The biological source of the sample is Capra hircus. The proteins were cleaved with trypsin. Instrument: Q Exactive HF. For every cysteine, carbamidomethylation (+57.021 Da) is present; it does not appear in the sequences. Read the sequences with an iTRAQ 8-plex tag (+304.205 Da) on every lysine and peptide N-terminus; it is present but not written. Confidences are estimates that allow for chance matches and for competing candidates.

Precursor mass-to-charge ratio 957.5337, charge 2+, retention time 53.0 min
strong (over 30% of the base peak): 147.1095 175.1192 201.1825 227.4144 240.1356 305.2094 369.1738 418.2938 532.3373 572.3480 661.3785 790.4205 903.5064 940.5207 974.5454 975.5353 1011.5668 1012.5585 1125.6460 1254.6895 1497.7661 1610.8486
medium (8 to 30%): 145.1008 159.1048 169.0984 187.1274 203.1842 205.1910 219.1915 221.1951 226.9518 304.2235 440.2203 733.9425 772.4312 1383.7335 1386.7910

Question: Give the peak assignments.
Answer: 175.1192 y1, 240.1356 internal-APA, 305.2094 cleaved tag, 369.1738 internal-PAAE, 418.2938 b1, 532.3373 b2, 572.3480 y6, 661.3785 b3, 772.4312 y8, 790.4205 b4, 903.5064 b5, 940.5207 y10, 974.5454 b6, 1011.5668 y11

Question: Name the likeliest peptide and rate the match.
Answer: LNEELAPAAEALAAAR, probability 99%

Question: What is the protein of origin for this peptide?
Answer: non-specific serine/threonine protein kinase (A0A8C2RZW6), residues 11 to 26; the same sequence is also encoded elsewhere (other genes: 3).